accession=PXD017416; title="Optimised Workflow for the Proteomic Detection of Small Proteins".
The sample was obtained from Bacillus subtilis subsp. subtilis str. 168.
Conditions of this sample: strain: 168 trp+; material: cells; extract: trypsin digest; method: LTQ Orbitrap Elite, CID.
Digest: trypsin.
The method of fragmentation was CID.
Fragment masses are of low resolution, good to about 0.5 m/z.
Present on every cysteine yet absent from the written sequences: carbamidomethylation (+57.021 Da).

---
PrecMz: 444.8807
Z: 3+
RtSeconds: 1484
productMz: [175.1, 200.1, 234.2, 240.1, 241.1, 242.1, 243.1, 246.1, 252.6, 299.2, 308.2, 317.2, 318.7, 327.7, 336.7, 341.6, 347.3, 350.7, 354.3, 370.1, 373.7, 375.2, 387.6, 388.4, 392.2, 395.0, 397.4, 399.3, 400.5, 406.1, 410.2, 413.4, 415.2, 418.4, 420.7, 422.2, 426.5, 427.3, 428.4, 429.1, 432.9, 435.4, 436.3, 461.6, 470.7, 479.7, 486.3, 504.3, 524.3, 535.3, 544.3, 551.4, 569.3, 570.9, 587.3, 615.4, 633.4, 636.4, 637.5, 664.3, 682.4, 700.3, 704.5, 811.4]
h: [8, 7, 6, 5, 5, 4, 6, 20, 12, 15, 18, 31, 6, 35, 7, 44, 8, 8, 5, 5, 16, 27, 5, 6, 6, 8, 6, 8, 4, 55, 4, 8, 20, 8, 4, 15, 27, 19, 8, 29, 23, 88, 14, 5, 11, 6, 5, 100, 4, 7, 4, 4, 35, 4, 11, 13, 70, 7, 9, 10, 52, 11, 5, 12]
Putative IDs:
#1 EKAEEIEEEAR (99%)
Modifications: none | Error: -0.2 ppm | Cleavages seen: 6 of 10 | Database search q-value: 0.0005 | Species: Bacillus subtilis | Precursor neutral mass: 1331.620 Da | Stretches of unproven order: E1-E5
Interpreted peaks: 175.1 -> y1, 240.1 -> b2-H2O, 246.1 -> y2, 252.6 -> y4++, 308.2 -> y5-H2O++, 317.2 -> y5++, 350.7 -> b6++, 373.7 -> y6++, 375.2 -> y3, 406.1 -> b7-H2O++, 415.2 -> b7++, 470.7 -> b8-H2O++, 479.7 -> b8++, 504.3 -> y4, 544.3 -> b9++, 569.3 -> b5-H2O, 587.3 -> b5, 633.4 -> y5, 682.4 -> b6-H2O, 700.3 -> b6